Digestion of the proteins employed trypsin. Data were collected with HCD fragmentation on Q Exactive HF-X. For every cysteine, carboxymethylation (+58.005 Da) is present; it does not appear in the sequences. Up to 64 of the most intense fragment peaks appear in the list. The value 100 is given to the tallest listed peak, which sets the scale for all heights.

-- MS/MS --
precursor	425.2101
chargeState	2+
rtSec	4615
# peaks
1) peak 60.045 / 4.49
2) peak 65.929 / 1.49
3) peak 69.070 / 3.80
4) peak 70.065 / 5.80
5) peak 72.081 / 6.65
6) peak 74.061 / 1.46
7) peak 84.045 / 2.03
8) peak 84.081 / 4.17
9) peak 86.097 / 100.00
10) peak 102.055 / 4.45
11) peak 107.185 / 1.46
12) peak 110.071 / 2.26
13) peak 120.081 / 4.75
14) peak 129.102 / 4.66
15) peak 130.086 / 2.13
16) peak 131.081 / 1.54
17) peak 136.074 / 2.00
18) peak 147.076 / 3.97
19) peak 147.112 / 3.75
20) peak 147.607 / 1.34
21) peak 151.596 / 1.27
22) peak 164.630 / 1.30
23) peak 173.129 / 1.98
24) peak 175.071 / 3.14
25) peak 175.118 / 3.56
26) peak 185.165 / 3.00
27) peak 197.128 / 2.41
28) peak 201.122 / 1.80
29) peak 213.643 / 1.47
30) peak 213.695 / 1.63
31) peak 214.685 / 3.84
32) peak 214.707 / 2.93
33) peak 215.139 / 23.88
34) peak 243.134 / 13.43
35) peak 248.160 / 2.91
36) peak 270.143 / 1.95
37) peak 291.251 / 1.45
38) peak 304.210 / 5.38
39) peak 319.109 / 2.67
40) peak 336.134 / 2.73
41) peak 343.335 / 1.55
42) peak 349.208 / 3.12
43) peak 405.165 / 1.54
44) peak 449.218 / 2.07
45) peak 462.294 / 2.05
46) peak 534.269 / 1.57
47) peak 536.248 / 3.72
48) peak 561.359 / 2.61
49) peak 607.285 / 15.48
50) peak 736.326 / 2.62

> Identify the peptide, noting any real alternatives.
IEASLCR
Confidence: 0.99
Other candidates: none close

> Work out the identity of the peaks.
ion	m/z
imm(L/I)	86.10
a2	215.14
y5	607.29
b2	243.13
imm(S)	60.05
imm(E)	102.06
y4	536.25
y1	175.12
y2	336.13
y2-NH3	319.11
y6	736.33
y3	449.22
imm(E-H2O)	84.05
internal-SL-CO	173.13
internal-SL	201.12